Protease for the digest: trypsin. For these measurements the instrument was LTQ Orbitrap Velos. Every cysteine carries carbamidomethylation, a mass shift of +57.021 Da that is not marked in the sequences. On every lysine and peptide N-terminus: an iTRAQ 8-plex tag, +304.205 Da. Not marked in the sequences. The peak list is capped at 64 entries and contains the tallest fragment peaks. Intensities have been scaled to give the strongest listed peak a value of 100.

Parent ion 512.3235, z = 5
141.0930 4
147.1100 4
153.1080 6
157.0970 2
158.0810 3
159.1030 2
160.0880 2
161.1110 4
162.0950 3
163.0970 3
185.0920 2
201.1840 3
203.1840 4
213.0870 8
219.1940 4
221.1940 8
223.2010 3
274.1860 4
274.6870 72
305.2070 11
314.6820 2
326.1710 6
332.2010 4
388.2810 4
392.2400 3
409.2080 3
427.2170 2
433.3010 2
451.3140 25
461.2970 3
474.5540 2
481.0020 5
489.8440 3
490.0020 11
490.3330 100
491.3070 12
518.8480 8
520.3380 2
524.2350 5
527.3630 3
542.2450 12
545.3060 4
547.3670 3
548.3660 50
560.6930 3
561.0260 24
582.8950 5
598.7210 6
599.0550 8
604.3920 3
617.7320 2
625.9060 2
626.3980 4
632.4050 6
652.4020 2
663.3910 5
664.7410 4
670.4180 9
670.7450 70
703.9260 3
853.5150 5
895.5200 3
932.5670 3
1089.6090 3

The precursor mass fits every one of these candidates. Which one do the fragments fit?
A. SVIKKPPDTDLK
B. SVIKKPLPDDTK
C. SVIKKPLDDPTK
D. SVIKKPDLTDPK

D. Matches among the b and y ions: 9 for A, 8 for B, 9 for C and 16 for D.

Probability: 0.99
Explained peaks:
mz,ion
185.0920,int. PD-CO
213.0870,int. PD
274.6870,y2^2
326.1710,int. PDL
332.2010,y3^2
392.2400,b1
427.2170,int. PDLT
433.3010,y1-H2O
451.3140,y1
490.3330,b5^3
491.3070,b2
518.8480,b4^2
542.2450,int. PDLTD
545.3060,y7^2
548.3660,y2
561.0260,b7^3
598.7210,b8^3
599.0550,b8^3 13C
604.3920,b3
632.4050,b9^3
663.3910,y3
670.7450,b10^3
1089.6090,y7